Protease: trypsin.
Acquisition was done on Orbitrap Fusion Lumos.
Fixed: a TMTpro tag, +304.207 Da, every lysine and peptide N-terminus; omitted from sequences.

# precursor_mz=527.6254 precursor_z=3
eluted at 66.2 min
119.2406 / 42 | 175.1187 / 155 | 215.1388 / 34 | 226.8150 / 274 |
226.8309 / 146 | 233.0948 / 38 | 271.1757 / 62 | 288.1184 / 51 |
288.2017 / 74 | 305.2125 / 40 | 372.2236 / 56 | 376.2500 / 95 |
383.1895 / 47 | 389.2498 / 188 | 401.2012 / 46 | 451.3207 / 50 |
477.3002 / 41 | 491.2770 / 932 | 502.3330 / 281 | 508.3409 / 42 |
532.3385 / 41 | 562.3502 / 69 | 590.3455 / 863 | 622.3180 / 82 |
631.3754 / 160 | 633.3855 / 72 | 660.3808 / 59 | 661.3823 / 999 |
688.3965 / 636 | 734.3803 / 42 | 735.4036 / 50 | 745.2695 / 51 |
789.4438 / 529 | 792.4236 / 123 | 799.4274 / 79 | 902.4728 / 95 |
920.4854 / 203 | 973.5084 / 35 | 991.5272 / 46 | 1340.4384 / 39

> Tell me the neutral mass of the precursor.
Using (m/z − 1.00728) × 3, the mass is 1579.854 Da.

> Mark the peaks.
  175.1187 y1
  215.1388 int(IT)
  233.0948 int(MT)
  271.1757 y2-NH3
  288.1184 int(TGE)
  288.2017 y2
  305.2125 tag ion
  372.2236 y3-NH3
  376.2500 b1
  389.2498 y3
  401.2012 int(TGEI)
  491.2770 b2
  502.3330 y4
  562.3502 a3
  590.3455 b3
  631.3754 y5
  633.3855 a4
  661.3823 b4
  688.3965 y6
  789.4438 y7
  792.4236 b5
  902.4728 y8-H2O
  920.4854 y8
  973.5084 y9-H2O
  991.5272 y9

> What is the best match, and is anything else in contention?
ADVAMTGEITLR (99%)

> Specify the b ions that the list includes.
b1, b2, b3, b4 and b5.